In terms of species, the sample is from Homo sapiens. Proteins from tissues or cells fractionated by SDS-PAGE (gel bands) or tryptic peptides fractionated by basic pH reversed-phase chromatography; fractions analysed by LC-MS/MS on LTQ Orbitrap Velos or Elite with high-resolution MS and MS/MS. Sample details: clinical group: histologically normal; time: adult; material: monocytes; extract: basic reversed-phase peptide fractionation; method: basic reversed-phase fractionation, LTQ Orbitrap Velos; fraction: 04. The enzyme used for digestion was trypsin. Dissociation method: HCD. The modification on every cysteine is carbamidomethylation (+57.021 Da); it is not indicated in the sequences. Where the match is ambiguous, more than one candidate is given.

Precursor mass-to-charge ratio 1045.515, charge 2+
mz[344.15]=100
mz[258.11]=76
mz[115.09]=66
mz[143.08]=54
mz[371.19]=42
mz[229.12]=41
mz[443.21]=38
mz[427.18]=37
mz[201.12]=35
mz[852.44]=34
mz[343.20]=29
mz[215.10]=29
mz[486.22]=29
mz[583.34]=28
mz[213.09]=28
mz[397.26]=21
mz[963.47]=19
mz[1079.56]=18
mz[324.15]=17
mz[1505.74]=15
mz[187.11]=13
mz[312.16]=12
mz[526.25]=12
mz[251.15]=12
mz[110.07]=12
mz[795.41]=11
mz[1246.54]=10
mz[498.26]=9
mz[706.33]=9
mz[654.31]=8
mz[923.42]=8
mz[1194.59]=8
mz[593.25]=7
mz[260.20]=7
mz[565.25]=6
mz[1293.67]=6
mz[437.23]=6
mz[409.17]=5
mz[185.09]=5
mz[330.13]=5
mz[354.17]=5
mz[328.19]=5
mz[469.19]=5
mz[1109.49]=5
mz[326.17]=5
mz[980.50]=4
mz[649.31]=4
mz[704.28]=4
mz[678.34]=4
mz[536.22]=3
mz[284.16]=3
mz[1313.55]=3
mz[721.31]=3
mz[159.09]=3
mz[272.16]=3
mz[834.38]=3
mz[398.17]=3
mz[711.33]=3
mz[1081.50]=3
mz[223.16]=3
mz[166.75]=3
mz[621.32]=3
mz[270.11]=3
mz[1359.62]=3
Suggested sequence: [Carbamyl]-VDIDVPDVDVQGPDWHLK
How sure: 0.99
Formula: C93H140N24O31 | Theoretical neutral mass: 2089.0116 Da | Backbone bonds with an ion: 14 of 17 | Source protein: Neuroblast differentiation-associated protein AHNAK (AHNAK, Q09666) | Stretches of unproven order: P6-D7, P13-D14, L17-K18
Ions assigned:
mz[344.15]=100 [internal-DID]
mz[258.11]=76 [b2]
mz[115.09]=66 [a1]
mz[143.08]=54 [b1]
mz[371.19]=42 [b3]
mz[229.12]=41 [internal-DI]
mz[443.21]=38 [internal-DIDV]
mz[427.18]=37 [internal-DVPD]
mz[201.12]=35 [internal-DI-CO]
mz[852.44]=34 [y7]
mz[343.20]=29 [a3]
mz[215.10]=29 [internal-DV]
mz[486.22]=29 [b4]
mz[583.34]=28 [y4]
mz[213.09]=28 [internal-PD]
mz[397.26]=21 [y3]
mz[963.47]=19 [y8-NH3]
mz[1079.56]=18 [y9]
mz[324.15]=17 [internal-WH]
mz[1505.74]=15 [y13]
mz[187.11]=13 [internal-DV-CO]
mz[312.16]=12 [internal-DVP]
mz[526.25]=12 [internal-PDVDV]
mz[251.15]=12 [internal-HL]
mz[110.07]=12 [Imm-H]
mz[795.41]=11 [y6]
mz[1246.54]=10 [?]
mz[498.26]=9 [?]
mz[706.33]=9 [?]
mz[654.31]=8 [internal-PDVDVQ]
mz[923.42]=8 [?]
mz[1194.59]=8 [y10]
mz[593.25]=7 [?]
mz[260.20]=7 [y2]
mz[565.25]=6 [?]
mz[1293.67]=6 [y11]
mz[437.23]=6 [internal-WHL]
mz[409.17]=5 [?]
mz[185.09]=5 [internal-PD-CO]
mz[330.13]=5 [internal-DVD]
mz[354.17]=5 [?]
mz[328.19]=5 [internal-IDV]
mz[469.19]=5 [?]
mz[1109.49]=5 [?]
mz[326.17]=5 [?]
mz[980.50]=4 [y8]
mz[649.31]=4 [internal-PDWHL]
mz[704.28]=4 [?]
mz[678.34]=4 [?]
mz[536.22]=3 [internal-PDWH]
mz[284.16]=3 [?]
mz[1313.55]=3 [?]
mz[721.31]=3 [?]
mz[159.09]=3 [Imm-W]
mz[272.16]=3 [?]
mz[834.38]=3 [?]
mz[398.17]=3 [internal-QGPD]
mz[711.33]=3 [?]
mz[1081.50]=3 [?]
mz[223.16]=3 [internal-HL-CO]
mz[166.75]=3 [?]
mz[621.32]=3 [?]
mz[270.11]=3 [internal-GPD]
mz[1359.62]=3 [?]